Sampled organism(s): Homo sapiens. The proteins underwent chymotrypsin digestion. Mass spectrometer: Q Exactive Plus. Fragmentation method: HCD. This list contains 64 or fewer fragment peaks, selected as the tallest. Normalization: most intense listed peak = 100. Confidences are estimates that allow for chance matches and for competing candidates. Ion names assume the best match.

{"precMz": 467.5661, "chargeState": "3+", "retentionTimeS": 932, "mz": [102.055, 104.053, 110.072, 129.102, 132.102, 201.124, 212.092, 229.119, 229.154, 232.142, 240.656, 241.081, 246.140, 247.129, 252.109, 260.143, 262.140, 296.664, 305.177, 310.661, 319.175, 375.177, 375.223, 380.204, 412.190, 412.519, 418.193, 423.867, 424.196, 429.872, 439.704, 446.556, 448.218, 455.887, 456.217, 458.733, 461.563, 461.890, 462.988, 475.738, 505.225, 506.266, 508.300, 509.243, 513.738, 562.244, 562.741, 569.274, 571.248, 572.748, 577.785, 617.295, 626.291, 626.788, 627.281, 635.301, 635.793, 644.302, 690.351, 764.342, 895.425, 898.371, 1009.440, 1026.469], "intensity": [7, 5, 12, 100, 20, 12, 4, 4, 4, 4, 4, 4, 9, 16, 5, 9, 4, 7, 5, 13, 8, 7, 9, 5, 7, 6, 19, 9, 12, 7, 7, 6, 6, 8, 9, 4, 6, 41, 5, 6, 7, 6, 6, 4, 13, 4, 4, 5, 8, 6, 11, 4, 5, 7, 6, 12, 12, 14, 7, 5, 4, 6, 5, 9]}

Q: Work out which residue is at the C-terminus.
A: Leucine or isoleucine (L/I).

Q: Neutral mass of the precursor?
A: Evaluating 3 × (m/z − 1.00728) gives 1399.676 Da.

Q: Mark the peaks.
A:
m/z 102.055: imm(E)
m/z 104.053: imm(M)
m/z 110.072: imm(H)
m/z 129.102: b2++
m/z 132.102: y1+
m/z 229.119: y2-H2O+
m/z 246.140: b4-NH3++
m/z 247.129: y2+
m/z 252.109: internal-NH
m/z 260.143: internal-MK
m/z 310.661: b5-NH3++
m/z 319.175: b5++
m/z 375.223: y3+
m/z 380.204: internal-KNH
m/z 439.704: b7-NH3++
m/z 448.218: b7++
m/z 461.563: parent-H2O+++
m/z 461.890: parent-NH3+++
m/z 505.225: b8-NH3++
m/z 506.266: y4+
m/z 508.300: b4+
m/z 513.738: b8++
m/z 569.274: b9-NH3++
m/z 572.748: y9++
m/z 577.785: b9++
m/z 617.295: y5-H2O+
m/z 626.291: b10-H2O++
m/z 626.788: b10-NH3++
m/z 764.342: y6+
m/z 895.425: b7+
m/z 1009.440: b8-NH3+
m/z 1026.469: b8+

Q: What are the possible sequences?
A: {"KKNHEEEMKDL": 0.99}

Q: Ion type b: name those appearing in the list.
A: b2, b4, b5, b7, b8 and b9.

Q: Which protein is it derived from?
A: Keratin, type I cytoskeletal 10 (KRT10, P13645), residues 284 to 294.

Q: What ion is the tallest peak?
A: Assignment for m/z 129.102: b2++, i.e. the first 2 residues (KK), charge 2+.

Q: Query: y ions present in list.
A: y1, y2, y3, y4, y6 and y9.